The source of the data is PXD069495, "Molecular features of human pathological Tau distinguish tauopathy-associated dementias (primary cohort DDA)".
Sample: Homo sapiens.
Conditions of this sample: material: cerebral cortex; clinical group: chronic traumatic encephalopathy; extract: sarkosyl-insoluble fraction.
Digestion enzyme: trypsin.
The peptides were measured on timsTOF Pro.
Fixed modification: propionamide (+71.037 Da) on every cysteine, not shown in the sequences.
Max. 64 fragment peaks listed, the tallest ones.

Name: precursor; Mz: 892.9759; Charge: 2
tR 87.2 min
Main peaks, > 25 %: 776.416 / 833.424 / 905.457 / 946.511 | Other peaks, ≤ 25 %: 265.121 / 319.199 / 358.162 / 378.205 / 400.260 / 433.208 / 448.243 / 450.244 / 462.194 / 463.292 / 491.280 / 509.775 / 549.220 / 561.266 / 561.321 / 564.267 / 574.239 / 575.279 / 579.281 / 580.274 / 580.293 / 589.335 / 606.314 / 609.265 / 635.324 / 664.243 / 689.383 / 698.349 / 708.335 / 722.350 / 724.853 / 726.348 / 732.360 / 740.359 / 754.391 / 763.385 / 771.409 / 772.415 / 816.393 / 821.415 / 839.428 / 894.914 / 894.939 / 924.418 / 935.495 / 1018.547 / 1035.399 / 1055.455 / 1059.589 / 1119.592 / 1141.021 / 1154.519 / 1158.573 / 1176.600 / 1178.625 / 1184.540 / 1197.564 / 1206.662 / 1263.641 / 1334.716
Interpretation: VSYTQFLLPTNAFGAR
How sure: 0.90
Elemental formula: C83H125N21O23 | Precursor mass error: +6.5 ppm | Bonds covered: 7 of 15 | Protein match: CDK5 and ABL1 enzyme substrate 1 (CABLES1, Q8TDN4) | Residues: 397-412 | Species: Homo sapiens | Neutral mass: 1783.937 Da | Cleavage: one end was not made by the enzyme | Stretches of unproven order: V1-T4, P9-T10, N11-A12, F13-R16
Assignments: 833.424 -> y8+, 946.511 -> y9+, 1059.589 -> y10+, 1206.662 -> y11+, 839.428 -> b7+, 579.281 -> b5+, 450.244 -> y4+, 821.415 -> b7-H2O+, 726.348 -> b6+, 698.349 -> a6+, 433.208 -> b4-H2O+, 935.495 -> b8-NH3+, 561.266 -> b5-H2O+, 816.393 -> y8-NH3+, 635.324 -> y6+, 708.335 -> b6-H2O+, 1334.716 -> y12+